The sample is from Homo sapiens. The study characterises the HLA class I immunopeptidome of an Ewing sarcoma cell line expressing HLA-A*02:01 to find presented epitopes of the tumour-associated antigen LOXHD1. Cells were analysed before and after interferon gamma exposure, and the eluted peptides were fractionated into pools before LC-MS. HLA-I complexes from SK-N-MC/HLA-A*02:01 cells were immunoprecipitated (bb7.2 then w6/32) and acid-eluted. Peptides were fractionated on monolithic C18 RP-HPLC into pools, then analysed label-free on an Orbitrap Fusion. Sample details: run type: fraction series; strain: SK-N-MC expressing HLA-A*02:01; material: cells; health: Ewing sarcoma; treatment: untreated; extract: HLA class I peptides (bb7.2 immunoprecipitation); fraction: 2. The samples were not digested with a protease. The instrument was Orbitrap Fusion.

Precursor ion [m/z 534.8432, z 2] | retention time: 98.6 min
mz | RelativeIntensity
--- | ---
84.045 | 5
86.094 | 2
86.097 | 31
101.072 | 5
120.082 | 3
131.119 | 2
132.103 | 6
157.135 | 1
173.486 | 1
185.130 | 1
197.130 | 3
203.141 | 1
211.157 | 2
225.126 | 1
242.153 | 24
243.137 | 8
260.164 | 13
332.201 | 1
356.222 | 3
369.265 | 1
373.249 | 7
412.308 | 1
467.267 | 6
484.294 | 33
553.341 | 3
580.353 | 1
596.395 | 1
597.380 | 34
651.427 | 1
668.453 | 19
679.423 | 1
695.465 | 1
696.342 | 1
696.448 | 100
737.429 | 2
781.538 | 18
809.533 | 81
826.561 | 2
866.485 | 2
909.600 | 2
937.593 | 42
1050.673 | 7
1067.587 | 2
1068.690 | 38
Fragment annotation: 132.103 y1 +L | 260.164 y2 +Q | 373.249 y3 +L | 369.265 b3 +RVL | 484.294 b4 +D | 597.380 b5 +L | 696.448 b6 +V | 809.533 b7 +L | 937.593 b8 +Q | 242.153 y2-H2O | 243.137 y2-NH3 | 356.222 y3-NH3 | 467.267 b4-NH3 | 580.353 b5-NH3 | 679.423 b6-NH3 | 668.453 a6 | 781.538 a7 | 909.600 a8 | 1068.690 parent | 84.045 immonium Q-NH3 | 86.097 immonium L/I | 101.072 immonium Q
Putative peptide: RVLDLVLQL (very strong, 99%)
Elemental formula: C49H89N13O13
Calculated mass: 1067.6703 Da
Precursor mass error: +1.5 ppm
Share of listed intensity explained: 92%
Protein match: DNA-directed RNA polymerase, mitochondrial (POLRMT, O00411)
Residues: 712-720
Species: Homo sapiens
Residues whose order the peaks leave open: R1-L3